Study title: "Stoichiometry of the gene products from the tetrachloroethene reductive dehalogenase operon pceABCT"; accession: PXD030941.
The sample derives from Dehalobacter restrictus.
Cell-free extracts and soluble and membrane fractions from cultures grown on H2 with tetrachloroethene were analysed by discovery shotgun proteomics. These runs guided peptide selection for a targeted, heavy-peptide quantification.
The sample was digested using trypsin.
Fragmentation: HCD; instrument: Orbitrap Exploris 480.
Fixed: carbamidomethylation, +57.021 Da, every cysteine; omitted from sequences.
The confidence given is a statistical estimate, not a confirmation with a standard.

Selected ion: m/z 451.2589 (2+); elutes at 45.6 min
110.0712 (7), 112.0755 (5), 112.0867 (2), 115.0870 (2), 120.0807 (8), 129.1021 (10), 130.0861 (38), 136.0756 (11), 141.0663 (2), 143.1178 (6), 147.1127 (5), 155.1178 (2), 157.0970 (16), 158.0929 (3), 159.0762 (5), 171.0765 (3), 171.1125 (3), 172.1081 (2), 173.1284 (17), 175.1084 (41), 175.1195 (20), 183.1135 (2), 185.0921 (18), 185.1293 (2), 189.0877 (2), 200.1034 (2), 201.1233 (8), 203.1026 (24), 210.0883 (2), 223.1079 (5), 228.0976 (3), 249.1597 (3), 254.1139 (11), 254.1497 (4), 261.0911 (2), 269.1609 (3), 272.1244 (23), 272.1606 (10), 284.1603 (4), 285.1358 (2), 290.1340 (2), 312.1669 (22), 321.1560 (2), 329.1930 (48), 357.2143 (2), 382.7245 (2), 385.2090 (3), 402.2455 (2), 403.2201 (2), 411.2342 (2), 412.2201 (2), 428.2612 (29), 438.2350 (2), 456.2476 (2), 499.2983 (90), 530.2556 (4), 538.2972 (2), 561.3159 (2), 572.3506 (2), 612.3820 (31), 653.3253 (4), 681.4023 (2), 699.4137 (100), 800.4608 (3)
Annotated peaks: 175.1195 -> y1 +R | 329.1930 -> y3 +PG | 428.2612 -> y4 +V | 499.2983 -> y5 +A | 612.3820 -> y6 +L | 699.4137 -> y7 +S | 800.4608 -> y8 +T | 203.1026 -> b2 +TT | 290.1340 -> b3 +S | 403.2201 -> b4 +L | 158.0929 -> y1-NH3 | 312.1669 -> y3-NH3 | 411.2342 -> y4-NH3 | 681.4023 -> y7-H2O | 185.0921 -> b2-H2O | 272.1244 -> b3-H2O | 385.2090 -> b4-H2O | 456.2476 -> b5-H2O | 175.1084 -> a2 | 143.1178 -> internal-AV-CO | 171.0765 -> internal-TS-H2O | 171.1125 -> internal-AV | 173.1284 -> internal-SL-CO | 183.1135 -> internal-SL-H2O | 185.1293 -> internal-LA | 189.0877 -> internal-TS | 201.1233 -> internal-SL | 254.1497 -> internal-VPG | 272.1606 -> internal-SLA | 112.0867 -> immonium R-NH3
Peptide candidates:
  TTSLAVPGR, probability 0.99
Modified residues: none
Calculated mass: 900.5029 Da
Precursor error: +0.4 ppm
Explained intensity: 75%
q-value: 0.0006
Protein: FCD domain-containing protein (GQ588_01130, A0A857DFT6)
Taxon: Dehalobacter restrictus
Precursor neutral mass: 900.503 Da
Residues whose order the peaks leave open: P7-G8